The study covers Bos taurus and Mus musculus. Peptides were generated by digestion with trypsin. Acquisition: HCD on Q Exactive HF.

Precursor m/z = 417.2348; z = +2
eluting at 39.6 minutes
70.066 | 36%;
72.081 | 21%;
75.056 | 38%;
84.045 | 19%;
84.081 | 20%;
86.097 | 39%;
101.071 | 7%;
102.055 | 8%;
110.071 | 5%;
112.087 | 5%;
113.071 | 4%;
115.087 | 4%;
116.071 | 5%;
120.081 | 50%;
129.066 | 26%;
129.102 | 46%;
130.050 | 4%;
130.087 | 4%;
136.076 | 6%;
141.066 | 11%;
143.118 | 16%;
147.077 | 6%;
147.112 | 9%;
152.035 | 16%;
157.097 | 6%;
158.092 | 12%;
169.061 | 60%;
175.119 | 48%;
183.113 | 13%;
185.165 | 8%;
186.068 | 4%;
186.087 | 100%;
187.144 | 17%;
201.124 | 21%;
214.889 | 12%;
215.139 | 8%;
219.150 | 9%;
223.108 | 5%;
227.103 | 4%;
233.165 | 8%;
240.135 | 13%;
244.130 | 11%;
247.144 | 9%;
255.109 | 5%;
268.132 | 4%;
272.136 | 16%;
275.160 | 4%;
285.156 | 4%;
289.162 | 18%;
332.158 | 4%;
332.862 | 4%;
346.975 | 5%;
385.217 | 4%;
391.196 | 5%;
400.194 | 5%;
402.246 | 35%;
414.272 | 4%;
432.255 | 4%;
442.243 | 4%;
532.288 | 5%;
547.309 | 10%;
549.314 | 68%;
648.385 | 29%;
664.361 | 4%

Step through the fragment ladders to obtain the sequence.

At charge 2+, a precursor m/z of 417.2348 gives a neutral mass of 832.455 Da.

y ions in order from the C-terminus, measured from water plus a proton (19.018):
y1 175.119: +156.101 = R
y2 289.162: +114.043 = N
y3 402.246: +113.084 = L/I
y4 549.314: +147.068 = F
y5 648.385: +99.071 = V
Whole peptide (MH+) minus the last y ion: 185.08 = possibly A + N, or G + Q (order not shown)

The b-ion series, read from the N-terminus, with a start of 1.007 (one proton):
b2 186.087: +185.080 = possibly A + N, or G + Q (order not shown)
b3 285.156: +99.069 = V

Together the steps give <185.080>VFLNR, with each open stretch written as its mass. I and L are not distinguished.

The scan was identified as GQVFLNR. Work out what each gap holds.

GQ weighs 185.080, for the gap of 185.080.
Its calculated mass is 832.456 Da, and the precursor gives 832.455.

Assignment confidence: highly likely, 95%
Ions assigned: Imm-V 72.081 | Imm-Q-NH3 84.045 | Imm-L/I 86.097 | Imm-Q 101.071 | Imm-R-NH3 112.087 | Imm-F 120.081 | a2 158.092 | b2-NH3 169.061 | y1 175.119 | b2 186.087 | VF-CO internal 219.150 | VF internal 247.144 | b3-NH3 268.132 | y2-NH3 272.136 | y4++ 275.160 | b3 285.156 | y2 289.162 | y3-NH3 385.217 | y3 402.246 | y4-NH3 532.288 | y4 549.314 | y5 648.385